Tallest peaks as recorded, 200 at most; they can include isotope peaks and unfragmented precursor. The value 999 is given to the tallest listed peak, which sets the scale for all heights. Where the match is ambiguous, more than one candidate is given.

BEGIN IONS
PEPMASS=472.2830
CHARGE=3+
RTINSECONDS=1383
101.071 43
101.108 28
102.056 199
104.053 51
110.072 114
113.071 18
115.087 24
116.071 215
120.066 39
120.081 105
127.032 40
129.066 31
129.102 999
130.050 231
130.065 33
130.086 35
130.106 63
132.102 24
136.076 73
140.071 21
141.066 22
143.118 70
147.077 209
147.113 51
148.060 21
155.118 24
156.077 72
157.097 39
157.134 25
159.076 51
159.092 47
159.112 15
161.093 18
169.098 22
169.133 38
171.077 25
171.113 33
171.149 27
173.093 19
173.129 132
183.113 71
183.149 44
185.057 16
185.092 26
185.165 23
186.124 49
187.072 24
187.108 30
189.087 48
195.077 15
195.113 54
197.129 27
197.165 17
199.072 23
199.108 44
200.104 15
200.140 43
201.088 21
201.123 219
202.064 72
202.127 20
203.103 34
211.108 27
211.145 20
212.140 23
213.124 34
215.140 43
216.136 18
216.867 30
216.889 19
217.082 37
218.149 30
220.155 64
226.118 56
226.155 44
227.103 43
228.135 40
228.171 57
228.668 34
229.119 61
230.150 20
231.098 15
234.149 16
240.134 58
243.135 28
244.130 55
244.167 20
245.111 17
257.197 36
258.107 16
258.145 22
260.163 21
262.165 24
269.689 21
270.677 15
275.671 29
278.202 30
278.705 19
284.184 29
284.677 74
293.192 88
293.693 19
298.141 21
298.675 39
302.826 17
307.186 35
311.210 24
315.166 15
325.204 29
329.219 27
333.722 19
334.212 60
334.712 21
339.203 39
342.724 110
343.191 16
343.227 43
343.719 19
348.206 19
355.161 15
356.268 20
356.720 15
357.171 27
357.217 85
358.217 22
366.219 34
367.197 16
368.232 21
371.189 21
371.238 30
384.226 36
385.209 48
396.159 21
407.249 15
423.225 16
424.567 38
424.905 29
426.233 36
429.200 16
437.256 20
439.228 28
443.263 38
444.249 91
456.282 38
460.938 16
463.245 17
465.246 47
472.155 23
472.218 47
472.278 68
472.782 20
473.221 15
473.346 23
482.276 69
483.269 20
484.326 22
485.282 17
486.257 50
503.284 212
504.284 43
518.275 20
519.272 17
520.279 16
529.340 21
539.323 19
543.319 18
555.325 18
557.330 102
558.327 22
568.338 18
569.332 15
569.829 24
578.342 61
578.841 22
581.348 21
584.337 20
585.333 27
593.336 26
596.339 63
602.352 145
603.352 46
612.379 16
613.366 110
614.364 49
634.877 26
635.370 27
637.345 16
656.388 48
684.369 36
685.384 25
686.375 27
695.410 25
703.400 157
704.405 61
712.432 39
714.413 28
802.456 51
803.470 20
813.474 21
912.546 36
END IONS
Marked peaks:
m/z 147.077: y_1
m/z 260.163: y_2
m/z 503.284: y_4
m/z 602.352: y_5
m/z 703.400: y_6
m/z 802.456: y_7
m/z 257.197: b_2
m/z 129.102: b_2++
m/z 371.238: b_3
m/z 186.124: b_3++
m/z 484.326: b_4
m/z 613.366: b_5
m/z 307.186: b_5++
m/z 712.432: b_6
m/z 356.720: b_6++
m/z 813.474: b_7
m/z 407.249: b_7++
m/z 912.546: b_8
m/z 578.342: b_10++
m/z 634.877: b_11++
m/z 129.066: y_1-H2O
m/z 130.050: y_1-NH3
m/z 243.135: y_2-NH3
m/z 357.171: y_3-H2O
m/z 486.257: y_4-NH3
m/z 584.337: y_5-H2O
m/z 585.333: y_5-NH3
m/z 685.384: y_6-H2O
m/z 686.375: y_6-NH3
m/z 234.149: b_4-NH3++
m/z 596.339: b_5-NH3
m/z 298.675: b_5-NH3++
m/z 695.410: b_6-NH3
m/z 348.206: b_6-NH3++
m/z 569.332: b_10-H2O++
m/z 569.829: b_10-NH3++
m/z 101.108: a_1
m/z 472.278: precursor+++
m/z 311.210: int. TVK-H2O
m/z 329.219: int. TVK
m/z 456.282: int. VKDL
m/z 101.071: Q immonium
m/z 102.056: E immonium
m/z 504.284: y_4 isotope
m/z 578.841: b_10++ isotope
m/z 603.352: y_5 isotope
m/z 614.364: b_5 isotope
m/z 704.405: y_6 isotope
Best match: KKNLEVTVKDLQ (prob. 0.99)
Molecular formula: C62H111N17O20; Error: +5.7 ppm; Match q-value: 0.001; Residues the ladder does not order: K9-D10

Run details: The origin of the sample is Siniperca chuatsi. The study profiles the peptidome of Chouguiyu, a traditional fermented mandarin fish, after 0, 4 and 8 days of fermentation, with three samples per time point. It aims to identify ACE inhibitory peptides, their precursor proteins, and the microbes whose proteases may form them. Sample details: material: fermented fish (Chouguiyu); treatment: spontaneous fermentation; time: 8 days fermentation; extract: peptide extract (0.01 M HCl, ethanol deproteinised). Enzyme field: none; sample not digested. The instrument was Q Exactive HF, and the fragmentation method was HCD.